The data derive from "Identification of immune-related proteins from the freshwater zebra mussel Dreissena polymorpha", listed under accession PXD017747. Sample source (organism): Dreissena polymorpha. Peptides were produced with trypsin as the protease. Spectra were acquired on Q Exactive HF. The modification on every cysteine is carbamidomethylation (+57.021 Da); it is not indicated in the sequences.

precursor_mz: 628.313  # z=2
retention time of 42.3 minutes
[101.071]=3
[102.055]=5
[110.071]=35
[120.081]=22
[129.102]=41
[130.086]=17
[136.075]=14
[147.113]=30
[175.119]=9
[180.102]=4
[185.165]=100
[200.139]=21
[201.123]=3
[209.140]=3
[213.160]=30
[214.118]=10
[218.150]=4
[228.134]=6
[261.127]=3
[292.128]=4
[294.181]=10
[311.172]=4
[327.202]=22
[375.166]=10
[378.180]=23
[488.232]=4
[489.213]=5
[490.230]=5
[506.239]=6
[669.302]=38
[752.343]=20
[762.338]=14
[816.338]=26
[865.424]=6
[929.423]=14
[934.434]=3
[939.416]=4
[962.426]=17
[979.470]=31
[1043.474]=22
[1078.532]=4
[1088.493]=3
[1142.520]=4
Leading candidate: IVNLM(ox)YQCAK
Est. probability: 99%
PTMs: oxidation on M5
Elemental formula: C54H90N14O16S2
Share of listed intensity explained: 73%
Cleavages seen: 8 of 9
Observed mass: 1254.611 Da
Order not shown by the fragments: I1-V2
Peaks accounted for: 185.165 (a_2+) | 129.102 (y_1-H2O+) | 669.302 (y_5+) | 979.470 (y_8-CH4SO+) | 213.160 (b_2+) | 147.113 (y_1+) | 816.338 (y_6+) | 378.180 (y_3+) | 327.202 (b_3+) | 200.139 (y_2-H2O+) | 752.343 (y_6-CH4SO+) | 130.086 (y_1-NH3+) | 136.075 (Imm-Y) | 929.423 (y_7+) | 214.118 (int(VN)) | 506.239 (y_4+) | 228.134 (int(NL)) | 865.424 (y_7-CH4SO+) | 489.213 (y_4-NH3+) | 218.150 (y_2+) | 488.232 (y_4-H2O+) | 292.128 (int(YQ)) | 1078.532 (y_9-CH4SO+) | 261.127 (int(LM(ox))) | 101.071 (Imm-Q) | 201.123 (y_2-NH3+)